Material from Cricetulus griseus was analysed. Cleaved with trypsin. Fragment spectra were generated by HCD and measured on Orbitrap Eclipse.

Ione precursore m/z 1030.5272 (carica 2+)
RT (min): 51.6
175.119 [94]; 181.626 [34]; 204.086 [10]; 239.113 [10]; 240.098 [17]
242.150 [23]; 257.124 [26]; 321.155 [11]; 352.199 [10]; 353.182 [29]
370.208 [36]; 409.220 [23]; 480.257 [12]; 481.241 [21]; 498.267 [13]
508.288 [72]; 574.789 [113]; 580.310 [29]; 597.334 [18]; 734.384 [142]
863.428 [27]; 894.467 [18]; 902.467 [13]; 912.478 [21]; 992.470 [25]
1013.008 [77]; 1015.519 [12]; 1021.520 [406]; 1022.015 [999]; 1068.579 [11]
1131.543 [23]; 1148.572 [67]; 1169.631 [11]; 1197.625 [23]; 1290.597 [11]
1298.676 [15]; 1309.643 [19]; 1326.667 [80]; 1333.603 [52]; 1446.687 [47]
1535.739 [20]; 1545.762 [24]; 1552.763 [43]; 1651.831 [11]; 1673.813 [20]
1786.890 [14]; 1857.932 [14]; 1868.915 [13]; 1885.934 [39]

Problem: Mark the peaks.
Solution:
175.119,y1 +R
409.220,y3 +AY
508.288,y4 +V
734.384,y6 +PE
863.428,y7 +E
992.470,y8 +E
1148.572,y9 +R
574.789,y9++
902.467,y15++
257.124,b2 +QQ
370.208,b3 +L
498.267,b4 +Q
597.334,b5 +V
912.478,b8 +ISD
1068.579,b9 +R
1197.625,b10 +E
1326.667,b11 +E
1552.763,b13 +PE
1651.831,b14 +V
1885.934,b16 +AY
321.155,y2-NH3
1131.543,y9-NH3
1333.603,y11-NH3
1446.687,y12-NH3
1545.762,y13-NH3
1673.813,y14-NH3
1786.890,y15-NH3
239.113,b2-H2O
240.098,b2-NH3
352.199,b3-H2O
353.182,b3-NH3
480.257,b4-H2O
481.241,b4-NH3
580.310,b5-NH3
894.467,b8-H2O
1309.643,b11-NH3
1535.739,b13-NH3
1868.915,b16-NH3
1169.631,a10
1298.676,a11
1857.932,a16
1021.520,precursor-H2O++
1022.015,precursor-NH3++
242.150,int(QL)

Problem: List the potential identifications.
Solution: QQLQVISDREEPEVAYR (0.99)